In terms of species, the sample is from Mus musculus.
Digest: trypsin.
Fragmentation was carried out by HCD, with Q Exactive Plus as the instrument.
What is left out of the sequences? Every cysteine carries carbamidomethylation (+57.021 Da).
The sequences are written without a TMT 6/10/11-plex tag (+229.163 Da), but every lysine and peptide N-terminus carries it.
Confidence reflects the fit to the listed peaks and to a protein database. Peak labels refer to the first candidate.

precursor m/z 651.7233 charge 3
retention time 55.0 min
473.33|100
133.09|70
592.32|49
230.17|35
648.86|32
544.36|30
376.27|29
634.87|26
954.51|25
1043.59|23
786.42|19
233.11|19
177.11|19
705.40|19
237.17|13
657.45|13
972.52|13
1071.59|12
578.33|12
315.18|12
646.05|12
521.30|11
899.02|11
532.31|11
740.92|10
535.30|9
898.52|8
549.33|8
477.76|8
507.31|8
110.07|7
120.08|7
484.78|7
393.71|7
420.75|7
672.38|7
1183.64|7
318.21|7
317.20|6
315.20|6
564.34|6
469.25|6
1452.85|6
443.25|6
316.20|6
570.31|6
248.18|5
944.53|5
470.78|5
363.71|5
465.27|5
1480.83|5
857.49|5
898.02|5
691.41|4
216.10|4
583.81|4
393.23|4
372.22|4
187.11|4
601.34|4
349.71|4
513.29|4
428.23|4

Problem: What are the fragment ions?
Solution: 473.33 -> y2; 592.32 -> b8(2+); 230.17 -> intact tag; 648.86 -> b9(2+); 544.36 -> y3; 376.27 -> y1; 705.40 -> b10(2+); 237.17 -> y2(2+); 657.45 -> y4; 315.18 -> b3-17(2+); 646.05 -> precursor-17(3+); 532.31 -> b2-17; 740.92 -> b11(2+); 535.30 -> b7(2+); 549.33 -> b2; 484.78 -> b6(2+); 420.75 -> b5(2+); 1183.64 -> b8; 1452.85 -> a11; 363.71 -> b4-17(2+); 1480.83 -> b11; 216.10 -> int TN; 583.81 -> b8-17(2+); 393.23 -> b1; 372.22 -> b4(2+)

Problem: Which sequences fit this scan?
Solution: YRPPPQTNLLAPK, 0.99

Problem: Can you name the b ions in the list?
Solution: b1, b2, b4, b5, b6, b7, b8, b9, b10 and b11.

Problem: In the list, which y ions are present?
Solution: y1, y2, y3 and y4.

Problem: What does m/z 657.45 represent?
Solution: At m/z 657.45 the ion is y4, which denotes the last 4 residues (LAPK), charge 1+.